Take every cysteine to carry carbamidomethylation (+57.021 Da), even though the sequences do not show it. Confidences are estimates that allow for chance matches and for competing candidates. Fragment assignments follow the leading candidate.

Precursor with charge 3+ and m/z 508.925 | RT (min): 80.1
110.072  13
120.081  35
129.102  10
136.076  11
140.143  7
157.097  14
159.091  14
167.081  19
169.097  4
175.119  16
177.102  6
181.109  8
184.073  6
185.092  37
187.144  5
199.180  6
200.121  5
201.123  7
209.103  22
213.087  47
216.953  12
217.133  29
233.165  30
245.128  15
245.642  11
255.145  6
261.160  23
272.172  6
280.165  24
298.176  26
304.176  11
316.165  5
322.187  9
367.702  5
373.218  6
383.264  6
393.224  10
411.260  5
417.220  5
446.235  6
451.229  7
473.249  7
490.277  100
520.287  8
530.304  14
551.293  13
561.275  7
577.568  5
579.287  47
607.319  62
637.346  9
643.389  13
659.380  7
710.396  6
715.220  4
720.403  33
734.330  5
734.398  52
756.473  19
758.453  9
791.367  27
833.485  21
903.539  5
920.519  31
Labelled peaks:
m/z 490.277: y4
m/z 734.398: y6
m/z 579.287: b6
m/z 120.081: F immonium
m/z 791.367: b8
m/z 209.103: b2
m/z 175.119: y1
m/z 110.072: H immonium
m/z 551.293: a6
m/z 304.176: b3-H2O
m/z 245.642: y4++
m/z 393.224: y3
m/z 637.346: y5
m/z 322.187: b3
m/z 181.109: a2
m/z 473.249: y4-NH3
m/z 451.229: b4
m/z 561.275: b6-H2O
m/z 367.702: y6++
m/z 316.165: int(FPA)
Candidates:
#1 HALEGAPDPFPAFR: 0.99
Monoisotopic mass: 1523.7521 Da | Backbone bonds with an ion: 9 of 13 | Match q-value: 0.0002 | Protein match: Vigilin (A0A0F7SKU2) | Protein positions: 13-26 | Residues whose order the peaks leave open: H1-A2, G5-A6, P7-D8, A12-F13
Likely co-fragmented peptide: IFILIQGGR, charge 2, m/z 508.82; its peaks: b2 261.160, y4 417.220, y5 530.304, y6 643.389, y7 756.473, y8 903.539

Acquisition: The sample analysed here came from Phaffia rhodozyma. Sample details: strain: CBS 6938; genotype: wild type; material: cells; time: 12 h culture; extract: K-ε-GG ubiquitin remnant peptide enrichment. Digestion protease: trypsin. MS2 spectra: HCD, acquired on Q Exactive HF-X.